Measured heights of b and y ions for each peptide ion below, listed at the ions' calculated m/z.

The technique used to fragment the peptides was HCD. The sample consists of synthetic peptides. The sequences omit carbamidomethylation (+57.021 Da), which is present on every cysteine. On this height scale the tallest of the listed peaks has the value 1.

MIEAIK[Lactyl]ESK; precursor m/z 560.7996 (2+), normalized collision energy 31
147.113 (0.394) <y1>
234.145 (0.259) <y2>
245.132 (0.880) <b2>
363.187 (0.158) <y3>
374.174 (0.191) <b3>
374.216 (0.040) <y6++>
445.212 (0.146) <b4>
487.747 (0.023) <b8++>
558.296 (0.016) <b5>
563.304 (0.342) <y4>
676.388 (0.171) <y5>
747.425 (0.633) <y6>
758.412 (0.004) <b6>
876.467 (1.000) <y7>

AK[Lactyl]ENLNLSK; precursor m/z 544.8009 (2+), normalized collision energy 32
147.113 (0.163) <y1>
234.145 (0.316) <y2>
272.160 (0.592) <b2>
347.229 (0.111) <y3>
401.203 (0.085) <b3>
409.224 (0.003) <y7++>
461.272 (0.122) <y4>
509.282 (0.224) <y8++>
515.246 (0.087) <b4>
574.356 (0.117) <y5>
628.330 (0.063) <b5>
688.399 (0.264) <y6>
742.373 (0.024) <b6>
817.441 (1.000) <y7>
855.457 (0.022) <b7>
942.489 (0.013) <b8>
1017.557 (0.052) <y8>

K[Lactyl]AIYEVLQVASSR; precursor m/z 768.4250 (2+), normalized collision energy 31
175.119 (0.133) <y1>
262.151 (0.037) <y2>
272.160 (0.931) <b2>
349.183 (0.166) <y3>
380.719 (0.009) <y7++>
385.245 (1.000) <b3>
420.220 (0.295) <y4>
519.289 (0.204) <y5>
548.308 (0.043) <b4>
576.306 (0.048) <y10++>
637.853 (0.011) <b11++>
647.347 (0.320) <y6>
677.350 (0.061) <b5>
681.369 (0.008) <b12++>
760.431 (0.438) <y7>
776.419 (0.037) <b6>
859.500 (0.413) <y8>
889.503 (0.031) <b7>
988.542 (0.473) <y9>
1017.562 (0.007) <b8>
1151.605 (0.836) <y10>
1264.690 (0.462) <y11>
1274.699 (0.001) <b11>
1335.727 (0.166) <y12>

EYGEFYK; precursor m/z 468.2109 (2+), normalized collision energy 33
147.113 (0.947) <y1>
310.176 (0.730) <y2>
457.245 (0.546) <y3>
586.287 (0.062) <y4>
643.309 (1.000) <y5>
806.372 (0.070) <y6>

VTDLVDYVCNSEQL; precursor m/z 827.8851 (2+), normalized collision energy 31
132.102 (0.147) <y1>
201.123 (0.372) <b2>
260.160 (0.466) <y2>
316.150 (1.000) <b3>
389.203 (0.028) <y3>
429.234 (0.643) <b4>
476.235 (0.100) <y4>
528.303 (0.299) <b5>
643.330 (0.157) <b6>
750.309 (0.223) <y6>
806.393 (0.400) <b7>
849.377 (0.046) <y7>
905.461 (0.067) <b8>
1012.440 (0.029) <y8>
1065.492 (0.042) <b9>
1226.536 (0.023) <y10>
1266.567 (0.019) <b11>
1395.610 (0.018) <b12>

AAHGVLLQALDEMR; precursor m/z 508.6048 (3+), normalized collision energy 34
175.119 (0.340) <y1>
275.161 (0.023) <b6++>
280.140 (0.057) <b3>
306.159 (0.457) <y2>
331.703 (0.031) <b7++>
332.160 (0.036) <y5++>
337.162 (0.226) <b4>
395.732 (0.048) <b8++>
435.202 (0.428) <y3>
436.230 (0.404) <b5>
549.314 (1.000) <b6>
550.229 (0.853) <y4>
662.398 (0.412) <b7>
663.313 (0.580) <y5>
734.350 (0.825) <y6>
790.457 (0.141) <b8>
861.494 (0.124) <b9>
862.409 (0.183) <y7>

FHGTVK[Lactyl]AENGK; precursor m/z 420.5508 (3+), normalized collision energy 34
147.113 (0.227) <y1>
204.134 (0.932) <y2>
285.135 (1.000) <b2>
342.156 (0.272) <b3>
443.204 (0.333) <b4>
542.272 (0.270) <b5>
742.388 (0.053) <b6>
813.425 (0.013) <b7>

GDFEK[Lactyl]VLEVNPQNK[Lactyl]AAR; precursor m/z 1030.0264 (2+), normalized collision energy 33
173.056 (0.021) <b2>
175.119 (0.209) <y1>
246.156 (0.059) <y2>
317.193 (0.085) <y3>
320.124 (0.074) <b3>
449.167 (0.097) <b4>
517.309 (0.071) <y4>
631.352 (0.088) <y5>
649.283 (0.202) <b5>
748.351 (0.182) <b6>
759.411 (0.051) <y6>
856.464 (0.805) <y7>
861.435 (0.068) <b7>
970.506 (0.913) <y8>
990.478 (0.073) <b8>
1069.575 (0.593) <y9>
1089.546 (0.058) <b9>
1198.617 (0.687) <y10>
1311.702 (1.000) <y11>
1410.770 (0.452) <y12>
1610.886 (0.065) <y13>

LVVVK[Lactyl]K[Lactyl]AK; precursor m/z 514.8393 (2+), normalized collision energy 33
147.113 (0.160) <y1>
213.160 (0.559) <b2>
218.150 (0.059) <y2>
309.695 (0.026) <y4++>
312.228 (0.074) <b3>
359.229 (0.060) <y5++>
408.763 (0.082) <y6++>
418.266 (0.216) <y3>
618.382 (0.450) <y4>
717.451 (0.448) <y5>
816.519 (1.000) <y6>
915.587 (0.080) <y7>

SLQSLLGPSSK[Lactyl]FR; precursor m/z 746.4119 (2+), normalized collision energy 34
175.119 (0.104) <y1>
201.123 (0.138) <b2>
322.187 (0.025) <y2>
329.182 (0.133) <b3>
397.214 (0.019) <y6++>
416.214 (0.080) <b4>
522.303 (0.019) <y3>
529.298 (0.028) <b5>
609.336 (0.022) <y4>
642.382 (0.011) <b6>
646.354 (0.018) <y11++>
696.367 (0.015) <y5>
793.420 (0.376) <y6>
850.442 (1.000) <y7>
963.526 (0.627) <y8>
1076.610 (0.122) <y9>
1163.642 (0.245) <y10>
1291.700 (0.038) <y11>